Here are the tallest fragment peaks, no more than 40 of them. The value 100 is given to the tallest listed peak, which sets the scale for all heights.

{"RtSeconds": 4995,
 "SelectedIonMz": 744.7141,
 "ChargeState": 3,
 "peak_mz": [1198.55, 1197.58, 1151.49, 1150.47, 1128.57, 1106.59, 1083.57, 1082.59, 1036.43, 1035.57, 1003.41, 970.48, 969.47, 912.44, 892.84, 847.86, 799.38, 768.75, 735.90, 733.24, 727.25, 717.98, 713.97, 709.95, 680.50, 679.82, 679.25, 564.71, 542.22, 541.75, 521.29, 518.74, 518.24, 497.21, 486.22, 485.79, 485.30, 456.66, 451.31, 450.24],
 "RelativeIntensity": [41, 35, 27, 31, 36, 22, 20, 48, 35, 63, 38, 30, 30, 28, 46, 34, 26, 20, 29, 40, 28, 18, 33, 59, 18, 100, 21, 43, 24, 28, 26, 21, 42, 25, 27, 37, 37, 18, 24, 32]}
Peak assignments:
  1035.57 y10+
  1082.59 b7+
  518.24 y10++
  1036.43 y10+ M+1
  1197.58 b8+
  450.24 y3+
  1150.47 y11+
  969.47 b6+
  541.75 b7++
  912.44 b5+
  1151.49 y11+ M+1
  521.29 y4+
  799.38 b4+
  679.25 y6+
  1083.57 b7+ M+1
Putative peptide: [TMTpro]-MYEALGIDPATSSAAFQR (90%)
Mods: a TMTpro tag on the N-terminus
Elemental formula: C92[13C]7H155N23[15N]2O31S
Theoretical neutral mass: 2231.1217 Da
Protein: Calcium binding protein (KY5_7596, A0A291QMA9)
Organism: Streptomyces formicae
Neutral mass: 2231.120 Da

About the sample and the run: Sampled organism(s): Streptomyces formicae. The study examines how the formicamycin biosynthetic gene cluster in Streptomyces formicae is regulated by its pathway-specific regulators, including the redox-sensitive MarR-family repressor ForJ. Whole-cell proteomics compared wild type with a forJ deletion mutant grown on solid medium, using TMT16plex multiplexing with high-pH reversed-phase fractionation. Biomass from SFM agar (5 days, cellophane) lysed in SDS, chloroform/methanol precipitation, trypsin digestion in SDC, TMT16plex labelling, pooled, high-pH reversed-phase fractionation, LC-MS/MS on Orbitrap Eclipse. Sample conditions: material: whole-cell biomass; medium: SFM agar; time: 5 days growth. Peptides were generated by digestion with trypsin. Recorded with CID fragmentation (instrument: Orbitrap Eclipse). Fragment masses are of low resolution, good to about 0.5 m/z.